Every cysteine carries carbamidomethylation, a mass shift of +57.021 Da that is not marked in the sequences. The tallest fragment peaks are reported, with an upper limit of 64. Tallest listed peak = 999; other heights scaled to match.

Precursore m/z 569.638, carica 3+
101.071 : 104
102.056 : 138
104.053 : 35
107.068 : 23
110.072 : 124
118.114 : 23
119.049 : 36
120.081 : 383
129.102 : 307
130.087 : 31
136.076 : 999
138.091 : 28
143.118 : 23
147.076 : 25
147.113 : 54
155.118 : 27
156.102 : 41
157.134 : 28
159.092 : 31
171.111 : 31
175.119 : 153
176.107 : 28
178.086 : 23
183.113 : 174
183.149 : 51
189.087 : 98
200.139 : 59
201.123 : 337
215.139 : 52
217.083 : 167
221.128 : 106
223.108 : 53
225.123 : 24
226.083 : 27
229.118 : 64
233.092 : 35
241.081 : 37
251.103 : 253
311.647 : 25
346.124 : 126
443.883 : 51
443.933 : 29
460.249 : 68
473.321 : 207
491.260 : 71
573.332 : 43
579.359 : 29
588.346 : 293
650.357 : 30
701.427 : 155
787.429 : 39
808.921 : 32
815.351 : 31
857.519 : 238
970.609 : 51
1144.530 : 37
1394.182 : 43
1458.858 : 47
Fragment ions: {"147.113": "y1 +K", "473.321": "y4 +GIR", "588.346": "y5 +D", "701.427": "y6 +L", "857.519": "y8 +GV", "970.609": "y9 +I", "229.118": "b2 +EV", "129.102": "y1-H2O", "130.087": "y1-NH3", "200.139": "y3-NH3++", "102.056": "a1", "201.123": "a2", "143.118": "int. IG-CO", "171.111": "int. IG", "189.087": "int. SE-CO", "217.083": "int. SE", "223.108": "int. YS-CO", "233.092": "int. YS-H2O", "251.103": "int. YS", "346.124": "int. SEE", "136.076": "imm(Y)"}
Possible sequences:
  EVYSEEIGVLDGIRK [confident, 99%]
PTMs: none
Formula: C75H123N19O26
Theoretical neutral mass: 1705.8887 Da
Explained intensity: 63%
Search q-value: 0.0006
Residues the ladder does not order: E1-V2, Y3-E6, G8-V9, G12-R14

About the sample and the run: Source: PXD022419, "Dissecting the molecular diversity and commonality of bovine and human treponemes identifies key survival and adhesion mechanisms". The enzyme used for digestion was trypsin. Acquired on Q Exactive.